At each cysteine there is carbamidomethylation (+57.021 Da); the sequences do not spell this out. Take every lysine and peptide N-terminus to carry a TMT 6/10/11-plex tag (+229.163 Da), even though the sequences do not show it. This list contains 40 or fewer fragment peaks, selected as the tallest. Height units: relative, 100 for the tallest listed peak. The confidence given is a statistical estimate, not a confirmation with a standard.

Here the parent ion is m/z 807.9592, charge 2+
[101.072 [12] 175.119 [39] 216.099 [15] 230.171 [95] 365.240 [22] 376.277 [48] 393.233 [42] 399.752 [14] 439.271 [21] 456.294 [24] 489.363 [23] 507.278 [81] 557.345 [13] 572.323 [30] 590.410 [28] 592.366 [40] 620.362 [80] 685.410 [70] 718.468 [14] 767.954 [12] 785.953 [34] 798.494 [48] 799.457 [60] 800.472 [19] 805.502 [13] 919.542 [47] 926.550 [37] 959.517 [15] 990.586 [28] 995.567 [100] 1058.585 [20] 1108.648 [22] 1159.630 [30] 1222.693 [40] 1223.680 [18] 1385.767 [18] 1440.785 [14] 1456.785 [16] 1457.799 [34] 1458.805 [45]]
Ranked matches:
1) YNLPNQVTPLAR: 99%
Mods: only the fixed ones; Theoretical neutral mass: 1613.9092 Da; Precursor error: -3.3 ppm; Intensity explained: 55%; Backbone bonds with an ion: 7 of 11; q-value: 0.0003; Organism: Mus musculus; Neutral mass: 1613.904 Da; Order not shown by the fragments: P4-Q6, P9-A11
Fragment assignments:
175.119,y1
456.294,y4
557.345,y5
995.567,y9
1108.648,y10
1222.693,y11
393.233,b1
507.278,b2
620.362,b3
959.517,b6
1058.585,b7
1159.630,b8
439.271,y4-NH3
365.240,a1
592.366,a3
799.457,precursor-NH3 2+
101.072,Imm-Q
230.171,cleaved tag

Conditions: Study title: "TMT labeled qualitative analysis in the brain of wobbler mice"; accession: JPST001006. The sample derives from Mus musculus. Experimental condition: material: brain; tmt mix: wobbler and wild type; fraction: 12. The peptides come from proteins digested with trypsin. The experiment used Q Exactive as its mass spectrometer.